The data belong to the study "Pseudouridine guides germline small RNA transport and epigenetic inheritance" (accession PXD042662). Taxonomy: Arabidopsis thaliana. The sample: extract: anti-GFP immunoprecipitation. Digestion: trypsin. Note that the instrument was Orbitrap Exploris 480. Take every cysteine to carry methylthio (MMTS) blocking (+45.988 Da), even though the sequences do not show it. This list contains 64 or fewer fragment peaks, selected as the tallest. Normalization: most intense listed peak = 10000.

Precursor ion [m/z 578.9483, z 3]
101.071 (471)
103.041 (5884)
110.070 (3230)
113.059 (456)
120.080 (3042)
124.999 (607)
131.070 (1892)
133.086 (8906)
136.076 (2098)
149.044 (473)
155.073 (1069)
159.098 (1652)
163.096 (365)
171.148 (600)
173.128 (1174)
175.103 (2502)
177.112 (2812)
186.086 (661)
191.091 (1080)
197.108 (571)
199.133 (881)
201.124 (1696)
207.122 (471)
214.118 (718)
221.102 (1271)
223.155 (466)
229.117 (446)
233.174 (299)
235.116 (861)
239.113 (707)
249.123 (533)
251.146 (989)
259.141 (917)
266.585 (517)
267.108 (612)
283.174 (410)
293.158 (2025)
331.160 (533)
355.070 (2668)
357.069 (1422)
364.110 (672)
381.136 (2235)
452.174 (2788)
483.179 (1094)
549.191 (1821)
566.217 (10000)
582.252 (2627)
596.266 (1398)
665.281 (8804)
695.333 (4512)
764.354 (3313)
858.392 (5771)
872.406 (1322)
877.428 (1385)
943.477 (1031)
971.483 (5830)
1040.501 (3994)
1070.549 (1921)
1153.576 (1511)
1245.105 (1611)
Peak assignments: [(381.136, "y3"), (452.174, "y4"), (566.217, "y5"), (665.281, "y6"), (764.354, "y7"), (877.428, "y8"), (1040.501, "y9"), (1153.576, "y10"), (201.124, "b2"), (582.252, "b5"), (695.333, "b6"), (858.392, "b7"), (971.483, "b8"), (1070.549, "b9"), (364.110, "y3-NH3"), (549.191, "y5-NH3"), (173.128, "a2"), (186.086, "internal-NA"), (214.118, "internal-VN"), (239.113, "internal-EH-CO"), (267.108, "internal-EH"), (483.179, "internal-TDEH"), (110.070, "imm. H"), (136.076, "imm. Y")]
Candidate peptides:
- VTDEHIYLVVNAGCR - 99%
Chemical formula: C74H119N21O23S2 | Calculated mass: 1733.8229 Da | Error: +0.1 ppm | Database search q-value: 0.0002 | Observed mass: 1733.823 Da | Order taken from the database: V1-T2, D3-H5, G13-R15